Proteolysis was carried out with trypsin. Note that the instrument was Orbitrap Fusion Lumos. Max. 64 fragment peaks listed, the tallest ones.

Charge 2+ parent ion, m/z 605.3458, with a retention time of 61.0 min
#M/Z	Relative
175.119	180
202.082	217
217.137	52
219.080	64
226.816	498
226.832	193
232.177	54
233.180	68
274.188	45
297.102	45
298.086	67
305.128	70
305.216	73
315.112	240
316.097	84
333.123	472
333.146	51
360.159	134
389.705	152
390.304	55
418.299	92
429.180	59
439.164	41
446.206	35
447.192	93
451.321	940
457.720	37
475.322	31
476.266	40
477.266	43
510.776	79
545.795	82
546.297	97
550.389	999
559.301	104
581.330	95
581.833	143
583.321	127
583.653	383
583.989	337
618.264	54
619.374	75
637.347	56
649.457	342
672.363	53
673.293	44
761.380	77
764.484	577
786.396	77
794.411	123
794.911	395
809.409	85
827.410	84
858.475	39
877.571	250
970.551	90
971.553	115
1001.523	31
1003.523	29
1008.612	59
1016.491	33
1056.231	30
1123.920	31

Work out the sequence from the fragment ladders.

The precursor is at m/z 605.3458, its charge is 2+, and its neutral mass is 1208.677 Da.

Reading the y ions from the C-terminus, with water plus a proton (19.018) as the start:
y1 451.321: +432.303 = K(+304.21)
y2 550.389: +99.068 = V
y3 649.457: +99.068 = V
y4 764.484: +115.027 = D
y5 877.571: +113.087 = L/I
y6 1008.612: +131.041 = M
MH+ - last y ion: 201.07 = maybe N + S; order not shown

b ladder from the N-terminus, baseline proton = 1.007:
b2 202.082: +201.075 = maybe N + S; order not shown
b3 333.123: +131.041 = M
b4 446.206: +113.083 = L/I

Sequence with mass gaps: <gap 201.075>MLDVVK(tmtpro). Mass does not tell L from I, so L stands for either.

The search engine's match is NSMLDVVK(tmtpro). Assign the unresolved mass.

Gap 201.075 -> NS (201.075)
Whole peptide: calculated 1208.676 Da, measured 1208.677.

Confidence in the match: confident
Fragment matches: 451.321 (y(1)), 550.389 (y(2)), 649.457 (y(3)), 764.484 (y(4)), 877.571 (y(5)), 1008.612 (y(6)), 202.082 (b(2)), 333.123 (b(3)), 446.206 (b(4)), 315.112 (b(3)-H2O), 316.097 (b(3)-NH3), 429.180 (b(4)-NH3), 305.128 (a(3)), 219.080 (int(SM)), 360.159 (int(MLD)), 447.192 (int(SMLD)), 305.216 (intact tag)